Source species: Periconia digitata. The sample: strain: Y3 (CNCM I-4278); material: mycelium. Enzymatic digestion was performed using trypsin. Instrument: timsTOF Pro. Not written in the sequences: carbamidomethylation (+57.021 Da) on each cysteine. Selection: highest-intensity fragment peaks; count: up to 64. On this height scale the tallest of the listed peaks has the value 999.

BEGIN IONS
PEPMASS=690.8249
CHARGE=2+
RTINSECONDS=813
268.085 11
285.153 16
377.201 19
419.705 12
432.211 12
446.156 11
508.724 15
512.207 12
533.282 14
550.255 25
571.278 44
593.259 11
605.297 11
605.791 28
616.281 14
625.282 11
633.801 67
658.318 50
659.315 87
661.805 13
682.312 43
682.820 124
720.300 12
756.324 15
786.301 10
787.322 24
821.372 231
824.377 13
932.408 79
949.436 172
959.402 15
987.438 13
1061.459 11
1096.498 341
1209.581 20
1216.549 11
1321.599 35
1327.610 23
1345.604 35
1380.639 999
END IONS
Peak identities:
377.201  y3 +TEK
571.278  y5 +HG
658.318  y6 +S
821.372  y7 +Y
949.436  y8 +Q
1096.498  y9 +F
1209.581  y10 +L
605.297  y10^2
633.801  y11^2 +G
285.153  b3 +NGL
932.408  y8-NH3
625.282  y11-NH3^2
987.438  b9-NH3
682.312  parent-NH3^2
1380.639  parent
Putative peptide: NGLFQYSHGTEK
Assignment confidence: secure
PTMs: none | Molecular formula: C61H89N17O20 | Calculated monoisotopic mass: 1379.6470 Da | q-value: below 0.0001 | Protein's organism: Periconia digitata | Precursor neutral mass: 1379.635 Da